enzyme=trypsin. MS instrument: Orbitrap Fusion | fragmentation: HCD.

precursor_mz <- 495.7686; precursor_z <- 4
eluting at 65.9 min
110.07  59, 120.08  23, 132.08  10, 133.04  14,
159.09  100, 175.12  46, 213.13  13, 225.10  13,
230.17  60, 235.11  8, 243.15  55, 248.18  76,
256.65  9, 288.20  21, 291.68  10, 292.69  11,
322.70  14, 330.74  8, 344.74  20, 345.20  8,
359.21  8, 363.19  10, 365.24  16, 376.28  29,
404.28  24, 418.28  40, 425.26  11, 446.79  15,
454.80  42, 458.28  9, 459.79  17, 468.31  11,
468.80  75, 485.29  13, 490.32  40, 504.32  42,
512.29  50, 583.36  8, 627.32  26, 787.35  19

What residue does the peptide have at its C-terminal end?
It is arginine (R).

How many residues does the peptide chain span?
12 amino acid residues.

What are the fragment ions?
110.07 immonium H, 120.08 immonium F, 133.04 immonium C(cam), 159.09 immonium W, 175.12 y1, 213.13 y3^2, 225.10 SH internal, 230.17 whole tag, 256.65 y4^2, 288.20 y2, 344.74 b2^2, 418.28 b3^2, 425.26 y3, 459.79 b4-H2O^2, 468.80 b4^2, 504.32 b5^2, 512.29 y4, 627.32 y5, 787.35 y6

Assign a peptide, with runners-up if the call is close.
(tmt)-K(tmt)TFTAWC(cam)N(deam)SHLR
Assignment confidence: 99%

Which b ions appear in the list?
b2, b3, b4 and b5.